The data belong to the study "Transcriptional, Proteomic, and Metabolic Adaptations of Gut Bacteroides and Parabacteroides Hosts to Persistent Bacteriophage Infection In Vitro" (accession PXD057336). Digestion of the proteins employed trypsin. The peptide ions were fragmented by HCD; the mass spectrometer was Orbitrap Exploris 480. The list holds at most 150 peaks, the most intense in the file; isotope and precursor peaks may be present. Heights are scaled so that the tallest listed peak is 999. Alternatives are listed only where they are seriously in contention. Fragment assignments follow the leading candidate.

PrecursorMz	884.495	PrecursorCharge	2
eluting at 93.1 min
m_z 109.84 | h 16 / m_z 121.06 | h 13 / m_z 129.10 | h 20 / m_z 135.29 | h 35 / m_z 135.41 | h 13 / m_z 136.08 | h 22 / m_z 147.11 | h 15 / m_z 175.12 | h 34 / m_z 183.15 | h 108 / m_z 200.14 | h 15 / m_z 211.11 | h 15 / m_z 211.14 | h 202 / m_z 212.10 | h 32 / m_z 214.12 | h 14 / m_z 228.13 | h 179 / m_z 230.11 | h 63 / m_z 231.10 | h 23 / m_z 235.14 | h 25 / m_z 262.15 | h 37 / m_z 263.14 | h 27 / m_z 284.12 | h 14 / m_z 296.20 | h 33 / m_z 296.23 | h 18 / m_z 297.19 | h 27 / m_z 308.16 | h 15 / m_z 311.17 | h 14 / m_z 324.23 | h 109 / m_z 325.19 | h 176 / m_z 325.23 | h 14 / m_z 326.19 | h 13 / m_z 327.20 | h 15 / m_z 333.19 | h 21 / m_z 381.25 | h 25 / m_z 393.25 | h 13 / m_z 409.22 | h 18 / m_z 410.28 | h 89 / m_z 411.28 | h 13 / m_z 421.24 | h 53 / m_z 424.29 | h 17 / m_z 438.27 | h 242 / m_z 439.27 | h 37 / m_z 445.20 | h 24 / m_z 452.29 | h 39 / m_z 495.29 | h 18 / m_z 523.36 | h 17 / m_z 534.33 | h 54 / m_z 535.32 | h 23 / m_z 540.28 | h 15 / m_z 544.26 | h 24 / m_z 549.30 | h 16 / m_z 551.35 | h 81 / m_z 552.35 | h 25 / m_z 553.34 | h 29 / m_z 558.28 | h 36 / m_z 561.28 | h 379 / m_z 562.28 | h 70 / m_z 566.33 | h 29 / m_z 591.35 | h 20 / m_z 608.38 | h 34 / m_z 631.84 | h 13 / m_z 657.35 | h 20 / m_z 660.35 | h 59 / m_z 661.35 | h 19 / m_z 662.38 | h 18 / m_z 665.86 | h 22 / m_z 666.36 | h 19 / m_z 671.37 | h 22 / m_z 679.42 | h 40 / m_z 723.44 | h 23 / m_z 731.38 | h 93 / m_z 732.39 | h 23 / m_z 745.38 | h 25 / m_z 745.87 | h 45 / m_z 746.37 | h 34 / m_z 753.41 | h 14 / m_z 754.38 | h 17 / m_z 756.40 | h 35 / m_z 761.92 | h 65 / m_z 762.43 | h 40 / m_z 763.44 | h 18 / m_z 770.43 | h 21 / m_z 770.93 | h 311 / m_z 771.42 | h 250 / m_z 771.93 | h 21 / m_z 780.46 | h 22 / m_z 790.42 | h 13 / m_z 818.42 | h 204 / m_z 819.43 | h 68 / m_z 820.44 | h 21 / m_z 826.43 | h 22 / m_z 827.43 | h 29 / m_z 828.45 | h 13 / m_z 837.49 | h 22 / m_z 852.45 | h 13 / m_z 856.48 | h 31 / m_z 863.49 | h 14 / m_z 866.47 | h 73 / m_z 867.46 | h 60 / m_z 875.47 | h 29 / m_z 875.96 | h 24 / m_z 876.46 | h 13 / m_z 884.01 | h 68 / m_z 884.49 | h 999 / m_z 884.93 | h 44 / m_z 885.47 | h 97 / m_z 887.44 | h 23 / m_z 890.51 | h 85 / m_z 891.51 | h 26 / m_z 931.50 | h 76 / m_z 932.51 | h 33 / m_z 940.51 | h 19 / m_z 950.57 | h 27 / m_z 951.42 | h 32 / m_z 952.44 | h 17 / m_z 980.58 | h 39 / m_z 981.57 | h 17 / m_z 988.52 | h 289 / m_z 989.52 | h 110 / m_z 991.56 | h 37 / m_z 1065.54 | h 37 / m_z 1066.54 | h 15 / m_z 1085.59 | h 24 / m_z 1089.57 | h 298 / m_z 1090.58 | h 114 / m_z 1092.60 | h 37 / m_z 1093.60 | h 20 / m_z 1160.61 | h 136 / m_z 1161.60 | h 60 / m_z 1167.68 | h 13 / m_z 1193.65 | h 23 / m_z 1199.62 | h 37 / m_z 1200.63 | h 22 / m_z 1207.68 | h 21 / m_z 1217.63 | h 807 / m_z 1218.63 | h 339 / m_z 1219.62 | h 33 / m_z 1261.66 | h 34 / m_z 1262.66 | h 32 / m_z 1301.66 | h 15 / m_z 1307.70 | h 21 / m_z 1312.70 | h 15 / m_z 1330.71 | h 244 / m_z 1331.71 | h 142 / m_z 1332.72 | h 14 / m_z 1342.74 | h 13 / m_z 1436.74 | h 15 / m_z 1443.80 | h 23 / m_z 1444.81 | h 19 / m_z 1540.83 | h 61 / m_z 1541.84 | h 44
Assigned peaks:
175.12 y1
262.15 y2
333.19 y3
561.28 y5
660.35 y6
731.38 y7
818.42 y8
931.50 y9
988.52 y10
1089.57 y11
1160.61 y12
1217.63 y13
1330.71 y14
665.86 y14 2+
1443.80 y15
1540.83 y16
770.93 y16 2+
228.13 b2
325.19 b3
438.27 b4
551.35 b5
608.38 b6
679.42 b7
780.46 b8
837.49 b9
950.57 b10
544.26 y5-NH3
1199.62 y13-H2O
1312.70 y14-H2O
657.35 y14-NH3 2+
761.92 y16-H2O 2+
211.11 b2-NH3
308.16 b3-NH3
421.24 b4-NH3
534.33 b5-NH3
591.35 b6-NH3
662.38 b7-NH3
200.14 a2
297.19 a3
410.28 a4
523.36 a5
884.49 precursor 2+
183.15 int(PL-CO)
211.14 int(PL)
212.10 int(NP)
230.11 int(GAT)
324.23 int(PLI)
381.25 int(PLIG)
553.34 int(PLIGAT)
325.23 int(PLI) iso1
326.19 b3 iso1
411.28 a4 iso1
439.27 b4 iso1
552.35 b5 iso1
562.28 y5 iso1
661.35 y6 iso1
666.36 y14 2+ iso1
732.39 y7 iso1
762.43 y16-H2O 2+ iso1
771.42 y16 2+ iso1
819.43 y8 iso1
820.44 y8 iso2
932.51 y9 iso1
989.52 y10 iso1
1090.58 y11 iso1
1161.60 y12 iso1
1200.63 y13-H2O iso1
1218.63 y13 iso1
1219.62 y13 iso2
1331.71 y14 iso1
1332.72 y14 iso2
1444.81 y15 iso1
1541.84 y16 iso1
Match: INPLIGATGLSAVPMASR
Confidence: 0.99
Modified residues: none; Intensity explained: 79%; Bond coverage: 15 of 17; Neutral mass: 1766.975 Da; Residues whose order the peaks leave open: I1-N2, P14-M15